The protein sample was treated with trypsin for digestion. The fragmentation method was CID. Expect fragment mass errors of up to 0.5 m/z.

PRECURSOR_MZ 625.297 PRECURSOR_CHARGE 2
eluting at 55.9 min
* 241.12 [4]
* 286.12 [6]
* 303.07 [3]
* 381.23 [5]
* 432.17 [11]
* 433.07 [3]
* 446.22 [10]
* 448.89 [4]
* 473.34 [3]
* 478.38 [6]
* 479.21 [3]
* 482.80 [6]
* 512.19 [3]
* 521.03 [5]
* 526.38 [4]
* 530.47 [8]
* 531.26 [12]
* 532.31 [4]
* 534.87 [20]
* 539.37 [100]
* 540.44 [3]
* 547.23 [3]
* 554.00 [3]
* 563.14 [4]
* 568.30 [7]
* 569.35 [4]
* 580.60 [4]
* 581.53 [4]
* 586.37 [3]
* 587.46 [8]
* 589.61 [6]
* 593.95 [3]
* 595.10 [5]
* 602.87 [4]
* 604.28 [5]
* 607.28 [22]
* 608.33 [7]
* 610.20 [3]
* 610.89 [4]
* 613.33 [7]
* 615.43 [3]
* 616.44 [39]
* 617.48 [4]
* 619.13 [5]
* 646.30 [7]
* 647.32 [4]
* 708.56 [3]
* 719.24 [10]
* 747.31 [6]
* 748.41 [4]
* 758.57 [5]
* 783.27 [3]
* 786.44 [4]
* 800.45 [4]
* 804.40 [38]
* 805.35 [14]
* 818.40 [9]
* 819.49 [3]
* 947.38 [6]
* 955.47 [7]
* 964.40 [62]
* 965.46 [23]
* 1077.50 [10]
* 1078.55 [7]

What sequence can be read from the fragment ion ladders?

For precursor m/z 625.297 and charge 2+: neutral mass 1248.579 Da.

For the y series, read from the C-terminus and start from water plus a proton (19.018):
y(n) 432.17: +413.15 = unidentified residues
y(n) 531.26: +99.09 = V
y(n) 646.30: +115.04 = D
y(n) 747.31: +101.01 = T
y(n) 804.40: +57.09 = G
y(n) 964.40: +160.00 = C(+57.02)
y(n) 1077.50: +113.10 = L/I
The last y ion falls 172.09 short of MH+, which corresponds to a gap consistent with A + T, or D + G

b series, N-terminal end first, starting from the mass of a proton (1.007):
b(n) 286.12: +285.11 = a gap consistent with E + R, or V + W
b(n) 446.22: +160.10 = C(+57.02)
b(n) 604.28: +158.06 = a gap consistent with A + S, or G + T
b(n) 719.24: +114.96 = D
b(n) 818.40: +99.16 = V
b(n) 955.47: +137.07 = H
Last b ion to MH+ minus water: 276.11 = a gap consistent with E + F, or E + M(+15.99), or L/I + Y

These steps get as far as [172.09]LC(+57.02)GTDVH[276.11], leaving the gaps open. Leu and Ile weigh the same, so both are written L.

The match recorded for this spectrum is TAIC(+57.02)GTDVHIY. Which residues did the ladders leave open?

172.09 = TA (calculated 172.085)
276.11 = IY (calculated 276.147)
Total: 1248.581 Da calculated, 1248.579 Da from the precursor.

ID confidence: 0.99
Labelled peaks: 432.17 = y3; 531.26 = y4; 646.30 = y5; 747.31 = y6; 804.40 = y7; 964.40 = y8; 1077.50 = y9; 539.37 = y9++; 286.12 = b3; 446.22 = b4; 604.28 = b6; 719.24 = b7; 818.40 = b8; 955.47 = b9; 534.87 = b10++; 786.44 = y7-H2O; 616.44 = parent-H2O++; 433.07 = y3 M+1; 532.31 = y4 M+1; 748.41 = y6 M+1; 805.35 = y7 M+1; 819.49 = b8 M+1; 965.46 = y8 M+1; 1078.55 = y9 M+1